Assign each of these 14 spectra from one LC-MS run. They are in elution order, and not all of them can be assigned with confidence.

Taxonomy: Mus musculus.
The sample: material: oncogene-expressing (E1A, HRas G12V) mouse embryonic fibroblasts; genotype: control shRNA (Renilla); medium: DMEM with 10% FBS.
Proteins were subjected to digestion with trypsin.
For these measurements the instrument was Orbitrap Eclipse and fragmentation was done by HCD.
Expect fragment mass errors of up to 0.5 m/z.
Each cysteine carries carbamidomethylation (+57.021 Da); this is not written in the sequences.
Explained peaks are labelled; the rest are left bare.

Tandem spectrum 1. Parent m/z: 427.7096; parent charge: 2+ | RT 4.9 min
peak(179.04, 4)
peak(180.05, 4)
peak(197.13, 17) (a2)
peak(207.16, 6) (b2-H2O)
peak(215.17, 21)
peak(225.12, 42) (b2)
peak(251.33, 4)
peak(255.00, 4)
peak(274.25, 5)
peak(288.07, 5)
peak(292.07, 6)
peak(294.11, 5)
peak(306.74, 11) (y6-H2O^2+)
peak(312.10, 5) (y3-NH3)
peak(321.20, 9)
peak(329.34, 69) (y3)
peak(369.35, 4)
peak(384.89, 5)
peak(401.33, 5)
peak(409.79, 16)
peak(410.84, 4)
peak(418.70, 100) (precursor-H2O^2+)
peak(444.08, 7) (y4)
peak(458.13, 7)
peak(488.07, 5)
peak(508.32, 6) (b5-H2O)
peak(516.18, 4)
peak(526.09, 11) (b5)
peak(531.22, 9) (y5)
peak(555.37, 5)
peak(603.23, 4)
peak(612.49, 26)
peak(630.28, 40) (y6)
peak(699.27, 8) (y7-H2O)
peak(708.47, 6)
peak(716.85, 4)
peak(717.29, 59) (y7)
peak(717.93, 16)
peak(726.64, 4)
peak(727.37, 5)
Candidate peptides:
1. HSVSN[Deamidated]GPR, high, 99%
Calculated mass: 853.4042 Da
Taxon: Mus musculus

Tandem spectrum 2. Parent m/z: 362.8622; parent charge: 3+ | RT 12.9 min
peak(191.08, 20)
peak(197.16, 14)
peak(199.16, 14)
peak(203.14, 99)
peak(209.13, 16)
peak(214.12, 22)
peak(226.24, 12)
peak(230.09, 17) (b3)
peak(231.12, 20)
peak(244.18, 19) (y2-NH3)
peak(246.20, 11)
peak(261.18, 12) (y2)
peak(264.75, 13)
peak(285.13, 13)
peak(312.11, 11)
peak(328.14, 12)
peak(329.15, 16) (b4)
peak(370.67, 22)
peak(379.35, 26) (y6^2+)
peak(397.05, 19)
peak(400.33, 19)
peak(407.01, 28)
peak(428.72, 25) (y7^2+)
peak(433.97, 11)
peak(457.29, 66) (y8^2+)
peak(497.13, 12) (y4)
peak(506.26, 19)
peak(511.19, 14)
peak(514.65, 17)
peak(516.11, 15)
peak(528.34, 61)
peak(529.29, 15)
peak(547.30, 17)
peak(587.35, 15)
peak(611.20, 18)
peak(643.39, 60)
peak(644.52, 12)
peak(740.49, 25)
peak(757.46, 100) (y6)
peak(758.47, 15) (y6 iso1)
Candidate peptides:
1. DGGVLFHVNK with an M+1 precursor, fairly high, 85%
2. something else, very low, 15%
Calculated mass: 1084.5665 Da

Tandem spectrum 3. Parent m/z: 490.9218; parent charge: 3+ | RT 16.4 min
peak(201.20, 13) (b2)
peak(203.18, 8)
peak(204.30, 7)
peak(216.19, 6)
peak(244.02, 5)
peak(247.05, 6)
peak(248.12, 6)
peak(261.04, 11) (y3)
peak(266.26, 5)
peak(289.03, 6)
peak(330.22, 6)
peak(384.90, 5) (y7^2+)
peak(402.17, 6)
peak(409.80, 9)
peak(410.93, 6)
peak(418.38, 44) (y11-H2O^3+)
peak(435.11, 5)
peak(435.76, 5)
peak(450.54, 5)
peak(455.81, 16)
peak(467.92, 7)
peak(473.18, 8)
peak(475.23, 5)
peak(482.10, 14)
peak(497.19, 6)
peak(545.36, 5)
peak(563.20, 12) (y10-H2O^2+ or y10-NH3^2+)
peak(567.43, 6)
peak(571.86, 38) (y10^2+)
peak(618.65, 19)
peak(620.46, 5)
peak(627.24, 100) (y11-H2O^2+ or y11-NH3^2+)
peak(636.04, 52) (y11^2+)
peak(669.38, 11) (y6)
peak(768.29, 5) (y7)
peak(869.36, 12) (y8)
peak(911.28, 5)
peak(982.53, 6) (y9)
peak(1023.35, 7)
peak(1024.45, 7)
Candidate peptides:
1. SIQCLTVHRN[Deamidated]GGK, fairly high, 90%
Calculated mass: 1469.7409 Da
Taxon: Mus musculus

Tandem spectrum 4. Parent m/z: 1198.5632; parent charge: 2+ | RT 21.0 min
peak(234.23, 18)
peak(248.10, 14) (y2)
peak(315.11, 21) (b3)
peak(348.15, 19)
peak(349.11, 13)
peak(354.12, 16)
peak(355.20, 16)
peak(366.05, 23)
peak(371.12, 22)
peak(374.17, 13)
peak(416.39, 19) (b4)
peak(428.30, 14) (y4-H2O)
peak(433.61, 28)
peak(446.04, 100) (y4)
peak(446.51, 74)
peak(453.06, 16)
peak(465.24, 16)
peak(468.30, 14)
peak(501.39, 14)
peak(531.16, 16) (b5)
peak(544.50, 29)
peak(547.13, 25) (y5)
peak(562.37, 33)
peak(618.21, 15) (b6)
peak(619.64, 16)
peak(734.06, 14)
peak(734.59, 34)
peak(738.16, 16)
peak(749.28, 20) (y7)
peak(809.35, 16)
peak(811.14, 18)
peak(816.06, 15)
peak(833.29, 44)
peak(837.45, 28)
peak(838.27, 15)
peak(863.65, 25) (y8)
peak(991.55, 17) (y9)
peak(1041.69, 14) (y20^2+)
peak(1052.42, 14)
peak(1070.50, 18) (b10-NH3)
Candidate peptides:
1. SVQTN[Deamidated]SVQNQGSSSQNTTTPTTK, fairly high, 90%
Calculated mass: 2395.1099 Da
Taxon: Mus musculus

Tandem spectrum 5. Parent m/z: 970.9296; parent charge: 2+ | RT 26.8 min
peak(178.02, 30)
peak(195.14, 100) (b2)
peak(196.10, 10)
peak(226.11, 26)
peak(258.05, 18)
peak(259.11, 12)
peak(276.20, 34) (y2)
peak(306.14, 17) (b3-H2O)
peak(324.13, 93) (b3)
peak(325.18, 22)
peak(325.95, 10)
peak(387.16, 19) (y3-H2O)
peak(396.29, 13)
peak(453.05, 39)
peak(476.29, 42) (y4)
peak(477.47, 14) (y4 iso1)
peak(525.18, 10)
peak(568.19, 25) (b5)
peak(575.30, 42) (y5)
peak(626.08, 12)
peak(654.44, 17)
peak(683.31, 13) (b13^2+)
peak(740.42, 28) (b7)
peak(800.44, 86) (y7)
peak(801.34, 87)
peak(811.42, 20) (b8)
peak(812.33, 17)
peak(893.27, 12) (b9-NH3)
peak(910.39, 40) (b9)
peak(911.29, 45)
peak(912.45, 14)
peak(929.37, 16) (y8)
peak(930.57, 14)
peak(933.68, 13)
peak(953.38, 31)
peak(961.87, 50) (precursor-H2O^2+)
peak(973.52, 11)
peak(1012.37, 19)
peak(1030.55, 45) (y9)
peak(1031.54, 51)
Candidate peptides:
1. GHEEN[Deamidated]GDAVTEPQVAEEK with an M+1 precursor, fairly high, 90%
Calculated mass: 1938.8443 Da
Taxon: Mus musculus

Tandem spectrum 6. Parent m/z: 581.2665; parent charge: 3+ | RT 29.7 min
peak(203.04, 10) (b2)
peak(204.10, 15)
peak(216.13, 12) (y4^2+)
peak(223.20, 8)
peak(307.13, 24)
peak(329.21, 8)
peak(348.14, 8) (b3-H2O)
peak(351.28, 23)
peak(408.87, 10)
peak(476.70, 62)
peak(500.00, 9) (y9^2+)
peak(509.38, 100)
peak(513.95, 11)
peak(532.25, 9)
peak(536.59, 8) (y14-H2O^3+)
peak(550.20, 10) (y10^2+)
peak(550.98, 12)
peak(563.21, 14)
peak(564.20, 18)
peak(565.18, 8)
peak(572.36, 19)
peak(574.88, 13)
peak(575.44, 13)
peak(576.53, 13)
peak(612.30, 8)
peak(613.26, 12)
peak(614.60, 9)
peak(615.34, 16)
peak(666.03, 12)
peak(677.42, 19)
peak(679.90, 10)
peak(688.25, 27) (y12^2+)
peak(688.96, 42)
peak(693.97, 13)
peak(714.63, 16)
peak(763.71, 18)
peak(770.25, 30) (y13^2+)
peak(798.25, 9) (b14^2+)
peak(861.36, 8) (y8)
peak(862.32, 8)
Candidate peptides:
1. DSYFETHSVEDAGRK with an M+1 precursor, high, 99%
Calculated mass: 1739.7751 Da
Taxon: Mus musculus

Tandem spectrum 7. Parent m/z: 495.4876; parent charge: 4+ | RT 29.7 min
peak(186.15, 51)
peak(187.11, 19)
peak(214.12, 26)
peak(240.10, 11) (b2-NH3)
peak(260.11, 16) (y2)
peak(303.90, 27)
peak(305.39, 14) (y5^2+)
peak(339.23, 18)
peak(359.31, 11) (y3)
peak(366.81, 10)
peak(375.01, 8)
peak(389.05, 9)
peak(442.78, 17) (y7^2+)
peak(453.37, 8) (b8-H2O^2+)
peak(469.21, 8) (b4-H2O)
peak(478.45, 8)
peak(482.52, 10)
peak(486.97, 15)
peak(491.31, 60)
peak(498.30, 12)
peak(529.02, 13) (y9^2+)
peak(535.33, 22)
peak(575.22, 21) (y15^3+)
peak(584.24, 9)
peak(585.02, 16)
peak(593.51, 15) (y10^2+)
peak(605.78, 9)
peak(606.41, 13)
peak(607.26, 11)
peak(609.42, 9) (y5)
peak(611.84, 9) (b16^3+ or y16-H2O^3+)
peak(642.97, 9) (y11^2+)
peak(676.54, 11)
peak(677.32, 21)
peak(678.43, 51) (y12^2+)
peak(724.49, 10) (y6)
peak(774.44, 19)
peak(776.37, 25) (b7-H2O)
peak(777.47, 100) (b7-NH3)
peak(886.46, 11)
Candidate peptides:
1. QQTQ[Deamidated]HAVEGDCDIHVLK, low, 40%
2. Q[Deamidated]QTQHAVEGDCDIHVLK, very low, 30%
3. QQ[Deamidated]TQHAVEGDCDIHVLK, very low, 25%
Taxon: Bos taurus

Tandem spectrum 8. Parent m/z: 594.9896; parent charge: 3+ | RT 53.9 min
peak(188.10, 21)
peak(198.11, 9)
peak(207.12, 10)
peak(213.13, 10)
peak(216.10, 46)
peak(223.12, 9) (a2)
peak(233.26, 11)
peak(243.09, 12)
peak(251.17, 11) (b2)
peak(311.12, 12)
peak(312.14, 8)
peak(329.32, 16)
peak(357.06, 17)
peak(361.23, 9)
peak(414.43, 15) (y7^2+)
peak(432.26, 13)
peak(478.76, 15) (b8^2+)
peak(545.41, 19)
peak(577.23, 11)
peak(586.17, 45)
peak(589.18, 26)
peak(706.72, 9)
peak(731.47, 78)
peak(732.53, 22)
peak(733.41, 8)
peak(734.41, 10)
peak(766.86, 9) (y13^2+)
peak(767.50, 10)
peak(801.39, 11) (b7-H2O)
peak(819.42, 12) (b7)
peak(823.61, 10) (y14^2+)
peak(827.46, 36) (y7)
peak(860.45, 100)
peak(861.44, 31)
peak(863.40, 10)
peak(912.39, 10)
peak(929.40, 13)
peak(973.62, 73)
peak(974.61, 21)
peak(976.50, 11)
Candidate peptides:
1. HLEINPDHPIVETLR, very low, 20%
2. MNWLSRLASRVPGHR with an M+3 precursor, very low, 15%
3. something else, medium, 65%

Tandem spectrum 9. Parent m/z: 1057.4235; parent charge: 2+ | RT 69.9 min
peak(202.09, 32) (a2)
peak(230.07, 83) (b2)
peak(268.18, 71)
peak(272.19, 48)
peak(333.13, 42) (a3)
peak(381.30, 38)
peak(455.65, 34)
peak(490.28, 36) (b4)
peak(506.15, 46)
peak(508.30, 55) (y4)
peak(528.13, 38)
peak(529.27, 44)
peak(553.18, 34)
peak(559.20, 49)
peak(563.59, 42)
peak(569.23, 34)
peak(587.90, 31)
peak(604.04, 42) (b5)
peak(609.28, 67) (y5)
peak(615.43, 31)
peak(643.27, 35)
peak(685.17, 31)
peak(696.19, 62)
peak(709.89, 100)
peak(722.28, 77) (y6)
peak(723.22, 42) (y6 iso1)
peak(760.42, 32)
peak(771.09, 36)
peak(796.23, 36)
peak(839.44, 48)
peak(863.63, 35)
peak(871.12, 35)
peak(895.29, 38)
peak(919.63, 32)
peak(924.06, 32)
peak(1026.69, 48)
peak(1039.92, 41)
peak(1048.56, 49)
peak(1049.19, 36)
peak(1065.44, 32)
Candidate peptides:
1. DNMENMGPENCVLTDDMK with an M+1 precursor, fairly high, 85%
2. something else, very low, 15%
Calculated mass: 2111.8268 Da
Taxon: Mus musculus

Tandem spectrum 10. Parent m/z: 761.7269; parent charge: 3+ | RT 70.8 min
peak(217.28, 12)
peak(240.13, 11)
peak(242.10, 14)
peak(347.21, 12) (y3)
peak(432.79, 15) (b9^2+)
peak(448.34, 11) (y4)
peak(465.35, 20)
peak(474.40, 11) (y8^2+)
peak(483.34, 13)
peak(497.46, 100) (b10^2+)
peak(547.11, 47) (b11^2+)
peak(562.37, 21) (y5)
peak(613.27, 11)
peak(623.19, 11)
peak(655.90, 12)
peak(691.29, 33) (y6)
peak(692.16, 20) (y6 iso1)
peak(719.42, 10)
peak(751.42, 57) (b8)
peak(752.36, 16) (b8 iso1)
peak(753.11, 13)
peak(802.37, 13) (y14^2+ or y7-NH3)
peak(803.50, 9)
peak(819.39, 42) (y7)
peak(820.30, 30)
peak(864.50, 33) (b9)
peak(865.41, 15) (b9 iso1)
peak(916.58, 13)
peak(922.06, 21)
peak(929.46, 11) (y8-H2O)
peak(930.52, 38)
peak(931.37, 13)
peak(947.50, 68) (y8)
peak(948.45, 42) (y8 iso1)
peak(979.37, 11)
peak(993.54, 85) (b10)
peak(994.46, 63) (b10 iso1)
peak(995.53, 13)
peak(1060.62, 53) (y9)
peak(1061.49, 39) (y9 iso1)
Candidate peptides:
1. VGHLSEGAIEVMIQQENTSIK, high, 99%
Calculated mass: 2282.1576 Da
Taxon: Mus musculus

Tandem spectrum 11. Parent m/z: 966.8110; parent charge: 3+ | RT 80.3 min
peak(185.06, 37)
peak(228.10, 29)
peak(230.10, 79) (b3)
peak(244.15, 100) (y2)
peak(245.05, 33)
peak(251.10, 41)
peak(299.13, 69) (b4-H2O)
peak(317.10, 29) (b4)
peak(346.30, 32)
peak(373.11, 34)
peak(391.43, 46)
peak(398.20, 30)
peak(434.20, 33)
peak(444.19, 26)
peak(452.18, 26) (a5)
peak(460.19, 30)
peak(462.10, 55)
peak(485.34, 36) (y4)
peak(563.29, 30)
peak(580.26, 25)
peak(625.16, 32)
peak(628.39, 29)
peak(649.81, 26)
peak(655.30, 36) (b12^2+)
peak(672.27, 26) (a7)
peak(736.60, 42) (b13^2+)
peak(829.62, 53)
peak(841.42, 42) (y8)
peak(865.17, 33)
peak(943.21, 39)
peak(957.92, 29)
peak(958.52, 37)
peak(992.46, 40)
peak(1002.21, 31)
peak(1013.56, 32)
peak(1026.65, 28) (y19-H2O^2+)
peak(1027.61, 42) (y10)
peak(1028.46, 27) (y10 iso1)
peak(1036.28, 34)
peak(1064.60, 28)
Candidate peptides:
1. TGASYYGEQTLHYIATN[Deamidated]GESAVVQLPK, medium, 80%
2. TGASYYGEQ[Deamidated]TLHYIATNGESAVVQLPK, very low, 5%
Taxon: Mus musculus

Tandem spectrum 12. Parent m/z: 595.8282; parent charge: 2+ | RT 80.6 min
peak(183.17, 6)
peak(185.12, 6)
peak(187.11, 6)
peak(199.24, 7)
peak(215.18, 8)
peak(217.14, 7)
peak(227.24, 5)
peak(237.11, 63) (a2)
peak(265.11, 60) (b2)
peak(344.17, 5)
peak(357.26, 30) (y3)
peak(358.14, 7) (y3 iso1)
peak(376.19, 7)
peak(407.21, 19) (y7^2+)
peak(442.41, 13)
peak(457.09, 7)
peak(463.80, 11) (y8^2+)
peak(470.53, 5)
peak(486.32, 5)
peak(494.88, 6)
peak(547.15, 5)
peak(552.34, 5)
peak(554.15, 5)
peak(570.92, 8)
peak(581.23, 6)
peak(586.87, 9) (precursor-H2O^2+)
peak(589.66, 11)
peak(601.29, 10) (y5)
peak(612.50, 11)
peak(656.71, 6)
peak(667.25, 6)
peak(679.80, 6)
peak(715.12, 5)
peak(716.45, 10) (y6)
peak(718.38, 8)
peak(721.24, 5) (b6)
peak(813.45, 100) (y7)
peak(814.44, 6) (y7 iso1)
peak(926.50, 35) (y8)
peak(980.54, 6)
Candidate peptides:
1. TYLPDMLPIK, high, 99%
Calculated mass: 1189.6417 Da
Taxon: Mus musculus

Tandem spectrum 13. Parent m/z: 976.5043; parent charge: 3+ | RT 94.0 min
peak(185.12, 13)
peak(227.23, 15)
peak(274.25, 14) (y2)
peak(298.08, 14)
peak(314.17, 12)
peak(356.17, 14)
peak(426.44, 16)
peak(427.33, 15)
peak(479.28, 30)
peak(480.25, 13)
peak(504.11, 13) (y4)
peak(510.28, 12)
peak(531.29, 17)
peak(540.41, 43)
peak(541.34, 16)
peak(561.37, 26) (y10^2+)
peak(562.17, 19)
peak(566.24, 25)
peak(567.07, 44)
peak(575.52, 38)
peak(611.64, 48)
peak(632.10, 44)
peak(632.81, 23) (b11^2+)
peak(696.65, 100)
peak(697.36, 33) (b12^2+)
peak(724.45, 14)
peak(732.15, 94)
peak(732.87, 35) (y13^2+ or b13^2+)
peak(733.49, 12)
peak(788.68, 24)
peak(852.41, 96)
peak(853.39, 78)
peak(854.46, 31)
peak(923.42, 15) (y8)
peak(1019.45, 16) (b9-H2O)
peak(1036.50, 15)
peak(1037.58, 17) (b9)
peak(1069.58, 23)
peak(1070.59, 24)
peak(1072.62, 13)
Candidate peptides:
1. N[Deamidated]HVQPYIPSILEALMVPTSQGFTEVR, fairly high, 85%
2. NHVQ[Deamidated]PYIPSILEALMVPTSQGFTEVR, very low, 10%
Calculated mass: 2926.4899 Da
Taxon: Mus musculus

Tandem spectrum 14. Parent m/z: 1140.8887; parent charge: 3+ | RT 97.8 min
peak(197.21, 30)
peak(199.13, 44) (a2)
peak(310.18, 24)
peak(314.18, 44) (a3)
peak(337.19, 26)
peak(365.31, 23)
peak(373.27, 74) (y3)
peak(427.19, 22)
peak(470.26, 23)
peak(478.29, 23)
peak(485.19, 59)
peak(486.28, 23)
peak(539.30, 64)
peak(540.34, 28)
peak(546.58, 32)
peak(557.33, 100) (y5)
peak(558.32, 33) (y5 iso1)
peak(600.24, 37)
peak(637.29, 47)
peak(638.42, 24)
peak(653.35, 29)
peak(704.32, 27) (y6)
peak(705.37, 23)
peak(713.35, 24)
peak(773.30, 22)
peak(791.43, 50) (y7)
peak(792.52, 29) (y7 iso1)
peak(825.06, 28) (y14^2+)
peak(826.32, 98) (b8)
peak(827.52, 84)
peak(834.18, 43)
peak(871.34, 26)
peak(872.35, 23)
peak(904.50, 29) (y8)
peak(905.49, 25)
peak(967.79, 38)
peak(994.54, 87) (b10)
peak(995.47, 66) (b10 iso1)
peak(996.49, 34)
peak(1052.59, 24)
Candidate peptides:
1. ILDPNSGEPAPVLSSPTPTDLS[Phospho]TFLSFPSPEK, very low, 30%
2. ILDPNSGEPAPVLSSPTPTDLST[Phospho]FLSFPSPEK, very low, 20%
3. ILDPNSGEPAPVLSS[Phospho]PTPTDLSTFLSFPSPEK, very low, 15%
4. ILDPNSGEPAPVLSSPTPTDLSTFLSFPS[Phospho]PEK, very low, 5%
5. something else, very low, 30%